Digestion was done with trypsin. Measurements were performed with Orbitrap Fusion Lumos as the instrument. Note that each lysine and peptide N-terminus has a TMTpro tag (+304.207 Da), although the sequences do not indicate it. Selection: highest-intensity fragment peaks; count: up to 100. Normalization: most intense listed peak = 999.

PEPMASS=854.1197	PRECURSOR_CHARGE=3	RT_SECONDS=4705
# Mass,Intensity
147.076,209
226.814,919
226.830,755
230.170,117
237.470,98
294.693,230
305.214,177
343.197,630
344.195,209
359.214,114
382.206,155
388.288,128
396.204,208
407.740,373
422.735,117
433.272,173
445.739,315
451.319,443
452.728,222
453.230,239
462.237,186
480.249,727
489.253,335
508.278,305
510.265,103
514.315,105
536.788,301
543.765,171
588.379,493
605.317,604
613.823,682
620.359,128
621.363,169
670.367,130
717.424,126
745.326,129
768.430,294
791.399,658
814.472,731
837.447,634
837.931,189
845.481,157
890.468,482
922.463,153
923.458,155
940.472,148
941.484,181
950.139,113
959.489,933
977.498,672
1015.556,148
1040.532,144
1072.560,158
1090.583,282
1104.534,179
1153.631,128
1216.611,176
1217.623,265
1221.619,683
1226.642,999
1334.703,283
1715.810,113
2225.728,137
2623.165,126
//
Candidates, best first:
1. QGDWVSIMIPNSNPEHK, probability 99%
Monoisotopic mass: 2559.3401 Da
Precursor mass error: -1.1 ppm
Share of listed intensity explained: 49%
Precursor neutral mass: 2559.337 Da
Stretches of unproven order: G2-D3, P10-N11, S12-N13
What each peak is: y2^2 294.693 | tag ion 305.214 | y3^2 359.214 | y4^2 407.740 | b1 433.272 | y1 451.319 | y6^2 508.278 | y2 588.379 | b3 605.317 | y8^2 613.823 | y9^2 670.367 | y3 717.424 | b4 791.399 | y4 814.472 | b5 890.468 | b6-H2O 959.489 | b6 977.498 | y6 1015.556 | b7 1090.583 | b8 1221.619 | y8 1226.642 | b9 1334.703